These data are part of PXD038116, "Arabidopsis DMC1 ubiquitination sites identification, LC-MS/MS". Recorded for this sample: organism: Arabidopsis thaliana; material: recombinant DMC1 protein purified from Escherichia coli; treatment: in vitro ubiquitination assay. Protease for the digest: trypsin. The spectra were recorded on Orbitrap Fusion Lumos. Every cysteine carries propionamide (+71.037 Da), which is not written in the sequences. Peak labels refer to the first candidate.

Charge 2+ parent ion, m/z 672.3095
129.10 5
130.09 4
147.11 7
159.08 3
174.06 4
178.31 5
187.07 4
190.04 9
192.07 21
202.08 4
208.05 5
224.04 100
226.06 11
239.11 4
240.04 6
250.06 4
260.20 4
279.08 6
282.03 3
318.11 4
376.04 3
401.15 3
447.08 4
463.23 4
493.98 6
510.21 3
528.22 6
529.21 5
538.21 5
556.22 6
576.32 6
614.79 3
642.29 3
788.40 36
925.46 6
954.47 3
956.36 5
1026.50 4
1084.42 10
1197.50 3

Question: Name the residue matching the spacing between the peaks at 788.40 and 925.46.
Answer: The residue matching the gap of 137.06 is histidine (H), residue mass 137.06.

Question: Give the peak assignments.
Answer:
- 129.10: y1-H2O
- 130.09: y1-NH3
- 147.11: y1
- 159.08: a2
- 187.07: b2
- 260.20: y2
- 318.11: b3
- 401.15: b4-H2O
- 463.23: y8^2
- 528.22: a5
- 529.21: PDGMQ internal
- 538.21: b5-H2O
- 556.22: b5
- 576.32: y5
- 614.79: y11^2
- 642.29: PDGMQI internal
- 788.40: y7
- 925.46: y8
- 956.36: b9
- 1026.50: y9
- 1084.42: b10
- 1197.50: b11

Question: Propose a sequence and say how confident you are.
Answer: DAMTHPDGMQIK
Match probability: 99%

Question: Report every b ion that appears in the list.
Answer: b2, b3, b5, b9, b10 and b11.

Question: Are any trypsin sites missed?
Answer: Missed cleavages: none.

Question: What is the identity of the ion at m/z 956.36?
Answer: Ion b9 is the peak at m/z 956.36: the first 9 residues (DAMTHPDGM), charge 1+.

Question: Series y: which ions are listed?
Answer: y1, y2, y5, y7, y8, y9 and y11.